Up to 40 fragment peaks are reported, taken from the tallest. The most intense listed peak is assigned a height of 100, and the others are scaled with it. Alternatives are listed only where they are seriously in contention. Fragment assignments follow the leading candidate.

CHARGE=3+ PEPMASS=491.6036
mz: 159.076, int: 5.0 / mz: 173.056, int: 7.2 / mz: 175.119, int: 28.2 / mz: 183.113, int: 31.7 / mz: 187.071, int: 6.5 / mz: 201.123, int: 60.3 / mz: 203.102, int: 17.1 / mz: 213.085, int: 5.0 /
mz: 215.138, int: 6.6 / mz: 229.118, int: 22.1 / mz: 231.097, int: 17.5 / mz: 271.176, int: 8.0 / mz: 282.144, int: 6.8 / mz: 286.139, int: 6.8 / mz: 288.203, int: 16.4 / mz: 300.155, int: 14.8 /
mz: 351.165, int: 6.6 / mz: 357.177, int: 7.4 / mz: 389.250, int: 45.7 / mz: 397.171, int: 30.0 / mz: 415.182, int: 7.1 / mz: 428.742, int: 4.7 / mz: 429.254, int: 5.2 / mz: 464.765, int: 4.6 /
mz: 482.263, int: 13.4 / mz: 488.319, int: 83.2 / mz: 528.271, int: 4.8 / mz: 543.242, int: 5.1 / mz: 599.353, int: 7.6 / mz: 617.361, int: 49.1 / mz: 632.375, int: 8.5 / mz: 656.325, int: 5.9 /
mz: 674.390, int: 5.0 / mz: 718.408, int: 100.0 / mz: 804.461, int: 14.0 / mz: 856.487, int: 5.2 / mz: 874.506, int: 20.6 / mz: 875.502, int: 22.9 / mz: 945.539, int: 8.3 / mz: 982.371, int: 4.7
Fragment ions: 159.076 -> internal-AD-CO, 175.119 -> y1, 187.071 -> internal-AD, 201.123 -> a2, 203.102 -> internal-TE-CO, 213.085 -> internal-TE-H2O, 215.138 -> internal-TI, 229.118 -> b2, 231.097 -> internal-TE, 271.176 -> y2-NH3, 282.144 -> b3-H2O, 286.139 -> internal-VAD, 288.203 -> y2, 300.155 -> b3, 357.177 -> internal-DIAG, 389.250 -> y3, 397.171 -> b4-H2O, 415.182 -> b4, 488.319 -> y4, 528.271 -> b5, 599.353 -> y5-H2O, 617.361 -> y5, 656.325 -> b7, 718.408 -> y6, 856.487 -> y8-H2O, 874.506 -> y8, 875.502 -> y8 M+1, 945.539 -> y9
Leading candidate: EVADIAGVTEVTIR, very high
Molecular formula: C63H109N17O23 | Precursor mass error: +0.5 ppm | Bonds covered: 12 of 13 | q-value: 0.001 | Observed mass: 1471.789 Da | Order not fixed by the main ion series: E1-V2

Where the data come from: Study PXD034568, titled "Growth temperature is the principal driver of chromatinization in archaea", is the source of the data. Conditions of this sample: organism: Methanomassiliicoccus luminyensis; strain: DSM 25720; material: cells; extract: whole cell extract; time: 10 days growth. The enzyme used for digestion was trypsin. MS2 spectra: HCD, acquired on Q Exactive.